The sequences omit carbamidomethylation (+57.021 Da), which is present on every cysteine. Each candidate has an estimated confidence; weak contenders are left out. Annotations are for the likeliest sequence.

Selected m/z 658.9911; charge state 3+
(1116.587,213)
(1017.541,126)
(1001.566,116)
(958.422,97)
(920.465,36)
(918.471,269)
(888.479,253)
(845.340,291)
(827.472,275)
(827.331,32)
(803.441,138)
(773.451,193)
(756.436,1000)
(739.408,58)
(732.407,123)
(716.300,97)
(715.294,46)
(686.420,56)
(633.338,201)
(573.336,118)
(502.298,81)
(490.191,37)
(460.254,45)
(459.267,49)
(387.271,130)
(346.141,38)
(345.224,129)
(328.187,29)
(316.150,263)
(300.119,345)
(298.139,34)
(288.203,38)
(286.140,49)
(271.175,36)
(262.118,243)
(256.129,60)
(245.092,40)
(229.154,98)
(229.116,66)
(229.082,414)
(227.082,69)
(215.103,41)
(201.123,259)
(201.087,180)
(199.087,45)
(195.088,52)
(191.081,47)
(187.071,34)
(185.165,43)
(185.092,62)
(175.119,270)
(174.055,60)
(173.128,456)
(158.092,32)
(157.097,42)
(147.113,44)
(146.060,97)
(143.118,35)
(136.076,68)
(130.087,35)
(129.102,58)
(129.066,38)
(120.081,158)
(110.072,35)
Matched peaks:
845.340 → b8+
175.119 → y1+
918.471 → y8+
633.338 → y5+
803.441 → y7+
387.271 → y3+
1017.541 → y9+
732.407 → y6+
958.422 → b9+
716.300 → b7+
502.298 → y4+
136.076 → Imm-Y
195.088 → b2+
286.140 → int(VDA)
288.203 → y2+
346.141 → int(VMD)
271.175 → y2-NH3+
110.072 → Imm-H
827.331 → b8-H2O+
158.092 → y1-NH3+
328.187 → int(LVD)
Call: GHYTEGAELVDAVMDVIR
How sure: almost certain, 99%
Other contenders: none
Mods: none; Molecular formula: C85H135N23O29S; Calculated monoisotopic mass: 1973.9517 Da; Mass error: -0.1 ppm; Explained intensity: 27%; Measured neutral mass: 1973.951 Da; Order not shown by the fragments: G1-H2, Y3-A7

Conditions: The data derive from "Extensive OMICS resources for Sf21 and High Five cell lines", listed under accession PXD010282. The study's record names Spodoptera frugiperda and Trichoplusia ni. Conditions of this sample: strain: Sf21; material: cells; extract: tryptic peptides, high pH reversed-phase prefractionated; method: MaxQuant Andromeda peak list, HCD FTMS. Cleaved with trypsin. Note that fragments of known charge are reported as if singly charged.